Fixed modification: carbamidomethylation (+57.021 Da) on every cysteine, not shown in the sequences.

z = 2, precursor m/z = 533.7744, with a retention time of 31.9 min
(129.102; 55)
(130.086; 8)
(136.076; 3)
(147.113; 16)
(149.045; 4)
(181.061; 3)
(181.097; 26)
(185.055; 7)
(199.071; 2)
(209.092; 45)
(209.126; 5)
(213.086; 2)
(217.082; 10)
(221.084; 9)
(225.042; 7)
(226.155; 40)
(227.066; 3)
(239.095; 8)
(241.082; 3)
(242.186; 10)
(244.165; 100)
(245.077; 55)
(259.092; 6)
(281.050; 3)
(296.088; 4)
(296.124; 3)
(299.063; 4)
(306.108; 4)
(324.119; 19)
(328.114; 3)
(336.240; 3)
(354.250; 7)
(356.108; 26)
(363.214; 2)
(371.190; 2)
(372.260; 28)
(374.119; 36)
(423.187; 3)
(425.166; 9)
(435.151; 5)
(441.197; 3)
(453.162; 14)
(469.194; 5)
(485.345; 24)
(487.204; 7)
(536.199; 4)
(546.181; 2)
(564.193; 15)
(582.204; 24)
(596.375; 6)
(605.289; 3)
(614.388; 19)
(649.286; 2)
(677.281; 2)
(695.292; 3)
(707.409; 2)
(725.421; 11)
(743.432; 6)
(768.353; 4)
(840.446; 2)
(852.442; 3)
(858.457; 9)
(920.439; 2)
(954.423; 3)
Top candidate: [Gln->pyro-Glu]-QPDEELKPK, probability 99%
PTMs: cyclisation to pyroglutamate on the N-terminus
Formula: C47H75N11O17
Bonds covered: 7 of 8
Protein match: Tyrosine--tRNA ligase, cytoplasmic (YARS1, P54577)
Observed mass: 1065.534 Da
Peak annotations: 129.102 y1-H2O, 130.086 y1-NH3, 147.113 y1, 181.097 a2, 209.092 b2, 213.086 int PD, 217.082 int DE-CO, 226.155 y2-H2O, 227.066 int DE-H2O, 241.082 int EE-H2O, 242.186 int LK, 244.165 y2, 245.077 int DE, 259.092 int EE, 296.124 a3, 306.108 b3-H2O, 324.119 b3, 354.250 y3-H2O, 356.108 int DEE-H2O, 363.214 y6-H2O^2, 372.260 y3, 374.119 int DEE, 425.166 a4, 435.151 b4-H2O, 453.162 b4, 485.345 y4, 487.204 int DEEL, 564.193 b5-H2O, 582.204 b5, 596.375 y5-H2O, 614.388 y5, 677.281 b6-H2O, 695.292 b6, 725.421 y6-H2O, 743.432 y6, 840.446 y7-H2O, 858.457 y7, 920.439 b8

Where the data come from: Species sampled: Homo sapiens. Fragmentation type: HCD.